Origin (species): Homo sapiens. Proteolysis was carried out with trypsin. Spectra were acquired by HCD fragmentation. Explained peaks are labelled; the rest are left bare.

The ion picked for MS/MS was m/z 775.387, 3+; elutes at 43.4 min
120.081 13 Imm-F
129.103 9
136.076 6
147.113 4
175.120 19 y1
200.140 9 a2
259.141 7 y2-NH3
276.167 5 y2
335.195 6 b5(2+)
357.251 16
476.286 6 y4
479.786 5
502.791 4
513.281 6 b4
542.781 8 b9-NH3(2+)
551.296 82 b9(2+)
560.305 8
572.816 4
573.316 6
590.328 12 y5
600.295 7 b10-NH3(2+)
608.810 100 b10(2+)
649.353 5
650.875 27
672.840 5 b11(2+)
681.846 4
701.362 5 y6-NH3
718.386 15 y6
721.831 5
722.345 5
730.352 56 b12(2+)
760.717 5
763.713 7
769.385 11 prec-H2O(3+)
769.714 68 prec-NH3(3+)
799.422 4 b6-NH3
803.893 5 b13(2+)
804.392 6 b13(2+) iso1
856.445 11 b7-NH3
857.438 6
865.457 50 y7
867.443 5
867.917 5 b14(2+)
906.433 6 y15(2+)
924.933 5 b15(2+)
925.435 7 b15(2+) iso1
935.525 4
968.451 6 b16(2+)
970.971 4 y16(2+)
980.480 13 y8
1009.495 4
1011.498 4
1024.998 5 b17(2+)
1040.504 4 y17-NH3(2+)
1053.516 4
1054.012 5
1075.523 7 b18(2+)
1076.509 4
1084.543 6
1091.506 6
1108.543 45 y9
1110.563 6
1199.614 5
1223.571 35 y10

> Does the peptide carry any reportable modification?
The answer is no.

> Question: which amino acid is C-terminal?
R, arginine.

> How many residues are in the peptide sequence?
19 residues.

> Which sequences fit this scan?
NLRERFGIDDQDFQNSLTR (prob. 99%)

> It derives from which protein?
Phosphatidylinositol 5-phosphate 4-kinase type-2 alpha (PIP4K2A, P48426), residues 100 to 118.

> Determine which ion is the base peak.
The peak at m/z 608.810 is assigned to b10(2+), which represents the first 10 residues (NLRERFGIDD), charge 2+.

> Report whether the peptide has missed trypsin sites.
Count: 2. Location: after R3 and R5.